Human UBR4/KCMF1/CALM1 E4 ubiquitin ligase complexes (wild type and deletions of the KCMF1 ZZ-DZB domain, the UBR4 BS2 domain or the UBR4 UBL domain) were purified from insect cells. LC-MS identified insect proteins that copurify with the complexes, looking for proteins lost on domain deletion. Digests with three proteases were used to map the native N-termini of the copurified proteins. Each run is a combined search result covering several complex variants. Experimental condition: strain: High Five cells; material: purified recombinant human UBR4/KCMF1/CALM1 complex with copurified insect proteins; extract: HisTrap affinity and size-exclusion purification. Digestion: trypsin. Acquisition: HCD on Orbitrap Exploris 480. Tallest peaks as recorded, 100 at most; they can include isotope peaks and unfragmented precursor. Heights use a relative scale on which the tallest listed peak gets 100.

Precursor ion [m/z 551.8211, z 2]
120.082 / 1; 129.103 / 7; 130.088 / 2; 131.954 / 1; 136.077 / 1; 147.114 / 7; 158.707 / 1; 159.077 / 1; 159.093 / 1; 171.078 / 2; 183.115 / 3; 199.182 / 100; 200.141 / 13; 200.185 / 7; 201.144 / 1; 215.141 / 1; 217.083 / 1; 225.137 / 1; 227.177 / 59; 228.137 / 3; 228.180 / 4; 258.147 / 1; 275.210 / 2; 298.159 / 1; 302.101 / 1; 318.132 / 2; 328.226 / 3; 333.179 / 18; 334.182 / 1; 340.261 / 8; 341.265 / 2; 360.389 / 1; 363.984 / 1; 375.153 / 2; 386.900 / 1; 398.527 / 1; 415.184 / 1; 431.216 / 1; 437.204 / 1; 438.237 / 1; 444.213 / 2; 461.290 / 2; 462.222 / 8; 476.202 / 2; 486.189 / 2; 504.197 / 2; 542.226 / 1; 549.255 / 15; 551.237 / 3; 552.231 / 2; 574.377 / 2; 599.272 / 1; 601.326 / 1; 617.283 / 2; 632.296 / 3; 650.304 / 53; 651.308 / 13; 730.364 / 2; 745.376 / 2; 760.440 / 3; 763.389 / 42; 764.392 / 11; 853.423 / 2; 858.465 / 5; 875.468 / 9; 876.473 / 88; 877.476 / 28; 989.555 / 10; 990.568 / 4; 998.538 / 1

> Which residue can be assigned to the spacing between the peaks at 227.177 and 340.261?
Gap of 113.084 observed, consistent with residue mass 113.084 for leucine or isoleucine (L/I).

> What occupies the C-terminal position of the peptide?
K = lysine.

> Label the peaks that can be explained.
129.10 = y1-H2O | 130.09 = y1-NH3 | 147.11 = y1 | 199.18 = a2 | 200.19 = a2 isotope | 215.14 = int(IT) | 217.08 = int(SE) | 227.18 = b2 | 228.18 = b2 isotope | 258.15 = y2-H2O | 318.13 = int(TSE) | 328.23 = int(LIT) | 333.18 = y3 | 334.18 = y3 isotope | 340.26 = b3 | 341.27 = b3 isotope | 375.15 = int(TSEG) | 431.22 = int(ITSE) | 444.21 = y4-H2O | 462.22 = y4 | 549.26 = y5 | 632.30 = y6-H2O | 650.30 = y6 | 651.31 = y6 isotope | 745.38 = y7-H2O | 763.39 = y7 | 764.39 = y7 isotope | 858.47 = y8-H2O | 876.47 = y8 | 877.48 = y8 isotope | 989.56 = y9

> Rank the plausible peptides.
#1 IILITSEGEK - 99%